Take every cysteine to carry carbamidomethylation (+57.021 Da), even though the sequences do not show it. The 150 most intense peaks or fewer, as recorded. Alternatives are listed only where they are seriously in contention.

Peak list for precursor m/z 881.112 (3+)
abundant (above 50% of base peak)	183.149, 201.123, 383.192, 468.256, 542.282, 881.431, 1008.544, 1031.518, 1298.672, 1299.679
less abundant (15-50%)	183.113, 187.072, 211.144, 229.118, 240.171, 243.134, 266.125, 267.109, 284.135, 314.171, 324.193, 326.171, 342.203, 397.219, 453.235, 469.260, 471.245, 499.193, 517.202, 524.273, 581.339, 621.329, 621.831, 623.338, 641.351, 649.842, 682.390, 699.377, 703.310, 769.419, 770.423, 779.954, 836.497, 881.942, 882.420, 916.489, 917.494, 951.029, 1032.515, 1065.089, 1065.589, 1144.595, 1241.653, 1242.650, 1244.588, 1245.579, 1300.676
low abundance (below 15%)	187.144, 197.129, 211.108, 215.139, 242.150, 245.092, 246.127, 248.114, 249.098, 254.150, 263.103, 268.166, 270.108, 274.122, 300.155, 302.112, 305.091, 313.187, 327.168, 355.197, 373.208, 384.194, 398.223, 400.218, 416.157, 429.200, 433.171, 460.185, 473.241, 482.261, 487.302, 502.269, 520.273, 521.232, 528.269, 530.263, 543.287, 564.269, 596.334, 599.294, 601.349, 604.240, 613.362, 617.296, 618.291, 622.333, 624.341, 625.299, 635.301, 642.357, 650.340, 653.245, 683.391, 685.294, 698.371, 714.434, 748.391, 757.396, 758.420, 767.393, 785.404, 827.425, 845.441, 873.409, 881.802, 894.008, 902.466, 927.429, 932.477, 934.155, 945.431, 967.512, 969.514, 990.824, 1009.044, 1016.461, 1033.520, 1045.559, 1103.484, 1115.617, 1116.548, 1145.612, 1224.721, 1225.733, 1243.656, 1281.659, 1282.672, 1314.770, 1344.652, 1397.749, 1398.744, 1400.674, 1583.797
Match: EVLEAVGSCLGEVGPIDFSTIAIQH
Probability: 99%
Competing matches: none
Modified residues: only the fixed ones; Calculated mass: 2640.3105 Da; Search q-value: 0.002; From protein: Serine-protein kinase ATM (ATM, Q13315); Residues: 1666-1690; Observed mass: 2640.314 Da; Stretches of unproven order: E1-V2, G11-E12, Q24-H25
Ion assignments:
ion	m/z
internal PI-CO	183.149
internal GE	187.072
internal TI-CO	187.144
internal TI-H2O	197.129
a2+	201.123
b2-H2O+	211.108
internal PI	211.144
internal TI	215.139
b2+	229.118
internal IQ	242.150
internal LE	243.134
internal CL-CO	246.127
internal VGP	254.150
internal DF	263.103
y2-H2O+	266.125
y2-NH3+	267.109
internal GPI	268.166
internal CL	274.122
y2+	284.135
internal EAV	300.155
internal GSC	305.091
internal AIQ	313.187
internal LEA	314.171
b3-H2O+	324.193
internal PID	326.171
b3+	342.203
internal STIA	373.208
internal EVGP	383.192
internal EVGP M+1	384.194
y3+	397.219
y3+ M+1	398.223
b4-H2O+	453.235
internal CLGE	460.185
y4+	468.256
y4+ M+1	469.260
b4+	471.245
internal PIDF	473.241
b5-H2O+	524.273
b5+	542.282
b5+ M+1	543.287
y5+	581.339
y11++	621.329
y11++ M+1	621.831
y11++ M+2	622.333
b6-H2O+	623.338
b6-H2O+ M+1	624.341
b6+	641.351
b6+ M+1	642.357
y12++	649.842
y12++ M+1	650.340
y6+	682.390
y6+ M+1	683.391
b7+	698.371
y13++	699.377
b8-H2O+	767.393
y7+	769.419
y7+ M+1	770.423
b8+	785.404
y8+	916.489
y8+ M+1	917.494
b9-H2O+	927.429
b9+	945.431
y9+	1031.518
y9+ M+1	1032.515
y9+ M+2	1033.520
y10+	1144.595
y11+	1241.653
y11+ M+1	1242.650
y11+ M+2	1243.656
b12+	1244.588
y12-NH3+	1281.659
y12-NH3+ M+1	1282.672
y12+	1298.672
y12+ M+1	1299.679
y12+ M+2	1300.676
y13+	1397.749
y13+ M+1	1398.744
b14+	1400.674
y15+	1583.797

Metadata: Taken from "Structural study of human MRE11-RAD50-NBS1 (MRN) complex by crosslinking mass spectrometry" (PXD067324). Sample organism: Homo sapiens. MRN (Expi293F) with 80 bp dsDNA, ATP and ATM crosslinked with BS3, SDS-PAGE, in-gel trypsin digestion, C18 StageTips; EASY-nLC 1200 55 cm C18 column, Orbitrap Exploris 480 DDA top10, stepped HCD; xiSEARCH crosslink search. Sample details: material: purified recombinant MRN complex with ATM and DNA; strain: Expi293F (expression host); treatment: BS3 crosslinking with 80 bp dsDNA, ATP and ATM; extract: in-gel trypsin digest. Digested with trypsin. The peptides were measured on Orbitrap Exploris 480. The peak lists were processed by MaxQuant, which moves fragments of known charge to their 1+ m/z.